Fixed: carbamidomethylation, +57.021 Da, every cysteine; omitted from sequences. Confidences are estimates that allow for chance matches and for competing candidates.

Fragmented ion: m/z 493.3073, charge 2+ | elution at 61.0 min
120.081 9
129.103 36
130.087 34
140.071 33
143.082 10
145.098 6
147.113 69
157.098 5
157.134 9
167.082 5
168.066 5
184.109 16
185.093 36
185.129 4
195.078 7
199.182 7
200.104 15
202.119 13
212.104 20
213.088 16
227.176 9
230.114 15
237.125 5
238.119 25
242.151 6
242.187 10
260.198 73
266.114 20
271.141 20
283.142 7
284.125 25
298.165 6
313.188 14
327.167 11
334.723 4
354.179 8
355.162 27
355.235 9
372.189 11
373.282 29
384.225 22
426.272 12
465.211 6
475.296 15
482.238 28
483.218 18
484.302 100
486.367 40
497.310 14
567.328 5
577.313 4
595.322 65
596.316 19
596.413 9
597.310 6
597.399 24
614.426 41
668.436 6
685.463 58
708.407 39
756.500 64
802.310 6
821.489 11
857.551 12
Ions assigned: 147.113 = y1 +K; 260.198 = y2 +L; 373.282 = y3 +I; 486.367 = y4 +L; 614.426 = y5 +Q; 685.463 = y6 +A; 756.500 = y7 +A; 857.551 = y8 +T; 230.114 = b2 +QT; 372.189 = b4 +AA; 129.103 = y1-H2O; 130.087 = y1-NH3; 242.187 = y2-H2O; 597.399 = y5-NH3; 668.436 = y6-NH3; 334.723 = y6-NH3++; 212.104 = b2-H2O; 213.088 = b2-NH3; 283.142 = b3-H2O; 284.125 = b3-NH3; 354.179 = b4-H2O; 355.162 = b4-NH3; 482.238 = b5-H2O; 483.218 = b5-NH3; 595.322 = b6-H2O; 708.407 = b7-H2O; 821.489 = b8-H2O; 202.119 = a2; 484.302 = p-H2O++; 143.082 = internal AA; 199.182 = internal LI-CO; 200.104 = internal AQ; 227.176 = internal LI; 242.151 = internal QL; 271.141 = internal AAQ; 313.188 = internal AQL; 355.235 = internal QLI; 384.225 = internal AAQL; 426.272 = internal AQLI
Possible identities: {"QTAAQLILK": "99%"}
Theoretical neutral mass: 984.5968 Da | Mass error: +3.3 ppm | Share of listed intensity explained: 78% | Backbone bonds with an ion: 8 of 8 | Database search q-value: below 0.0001 | Protein: Core histone macro-H2A.1 (MACROH2A1, O75367) | Residues: 321-329 | Neutral mass: 984.600 Da | Order not fixed by the main ion series: none

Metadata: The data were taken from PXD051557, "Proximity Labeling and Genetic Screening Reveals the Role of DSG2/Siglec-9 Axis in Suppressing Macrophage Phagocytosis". Species: Homo sapiens. The sample: strain: A375 melanoma cell line; material: cells; extract: streptavidin enrichment of biotinylated proteins. Digestion: trypsin. The spectra come from Q Exactive, and fragmentation was by HCD.